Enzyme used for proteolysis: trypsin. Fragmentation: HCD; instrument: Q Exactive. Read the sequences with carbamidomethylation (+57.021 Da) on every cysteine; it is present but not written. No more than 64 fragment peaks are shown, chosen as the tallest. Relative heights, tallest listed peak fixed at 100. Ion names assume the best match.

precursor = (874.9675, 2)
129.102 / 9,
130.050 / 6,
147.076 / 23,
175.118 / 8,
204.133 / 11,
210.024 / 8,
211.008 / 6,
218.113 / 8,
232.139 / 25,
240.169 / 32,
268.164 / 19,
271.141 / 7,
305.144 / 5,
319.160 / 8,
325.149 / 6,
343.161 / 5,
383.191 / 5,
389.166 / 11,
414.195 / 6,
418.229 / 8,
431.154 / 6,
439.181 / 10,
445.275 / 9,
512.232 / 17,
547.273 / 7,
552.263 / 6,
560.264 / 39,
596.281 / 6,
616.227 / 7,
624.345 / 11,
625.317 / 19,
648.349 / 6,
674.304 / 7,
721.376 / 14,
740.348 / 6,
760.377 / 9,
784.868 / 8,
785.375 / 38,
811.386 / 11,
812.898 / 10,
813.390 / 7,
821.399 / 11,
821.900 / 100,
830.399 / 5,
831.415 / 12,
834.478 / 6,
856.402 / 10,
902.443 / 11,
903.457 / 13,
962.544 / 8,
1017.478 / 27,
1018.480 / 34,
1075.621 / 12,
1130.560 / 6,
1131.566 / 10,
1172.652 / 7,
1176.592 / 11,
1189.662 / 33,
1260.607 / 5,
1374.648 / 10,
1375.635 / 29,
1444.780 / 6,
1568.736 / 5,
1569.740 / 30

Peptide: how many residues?
Residue count: 17.

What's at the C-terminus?
Residue: glutamine (Q).

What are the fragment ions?
y1 147.076, y2 218.113, y3 305.144, y6 560.264, y7 674.304, b3 271.141, b6 624.345, b8 834.478, b9 962.544, b10 1075.621, b11 1189.662, b14 1444.780, y1-NH3 130.050, int PSAS 343.161, int PSASA 414.195

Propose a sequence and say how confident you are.
AAQKPQPLQLNPSASAQ
Match confidence: 99%
Competing matches: n/a

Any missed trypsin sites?
Count: 0.

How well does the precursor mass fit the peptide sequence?
Since the calculated m/z is 874.9681, the error works out to -0.7 ppm.

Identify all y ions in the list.
y1, y2, y3, y6 and y7.

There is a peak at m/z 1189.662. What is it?
The annotation at m/z 1189.662 is b11, which stands for the first 11 residues (AAQKPQPLQLN), charge 1+.